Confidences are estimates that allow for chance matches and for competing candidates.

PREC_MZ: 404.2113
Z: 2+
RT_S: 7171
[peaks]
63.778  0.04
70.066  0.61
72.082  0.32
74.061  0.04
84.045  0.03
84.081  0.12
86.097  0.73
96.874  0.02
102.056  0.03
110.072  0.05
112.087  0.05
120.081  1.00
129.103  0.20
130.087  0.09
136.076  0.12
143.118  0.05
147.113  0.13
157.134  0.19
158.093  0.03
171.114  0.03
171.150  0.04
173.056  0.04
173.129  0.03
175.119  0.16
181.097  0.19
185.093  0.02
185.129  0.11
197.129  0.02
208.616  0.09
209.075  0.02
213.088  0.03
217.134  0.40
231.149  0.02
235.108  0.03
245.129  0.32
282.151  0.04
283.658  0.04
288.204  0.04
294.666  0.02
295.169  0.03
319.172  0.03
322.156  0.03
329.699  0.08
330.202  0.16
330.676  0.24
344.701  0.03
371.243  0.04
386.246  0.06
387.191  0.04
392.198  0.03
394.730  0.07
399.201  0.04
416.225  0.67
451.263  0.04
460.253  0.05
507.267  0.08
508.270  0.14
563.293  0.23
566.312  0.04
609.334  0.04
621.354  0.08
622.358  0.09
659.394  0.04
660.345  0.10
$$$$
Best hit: FPFPGSR (probable)
Modified residues: none | Monoisotopic mass: 806.4075 Da | Precursor error: +0.6 ppm | Intensity explained: 50% | Neutral mass: 806.408 Da | Stretches of unproven order: G5-S6
Marked peaks:
mz,ion
70.066,imm. P
112.087,imm. R-NH3
120.081,imm. F
158.093,y1-NH3
175.119,y1
208.616,y4^2+
217.134,a2
245.129,b2
282.151,y5^2+
319.172,y3
330.676,y6^2+
392.198,b3
399.201,y4-NH3
416.225,y4
563.293,y5
660.345,y6

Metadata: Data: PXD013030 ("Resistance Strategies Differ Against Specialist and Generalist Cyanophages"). Digestion: trypsin. The measurements used Q Exactive as the mass spectrometer and HCD for fragmentation.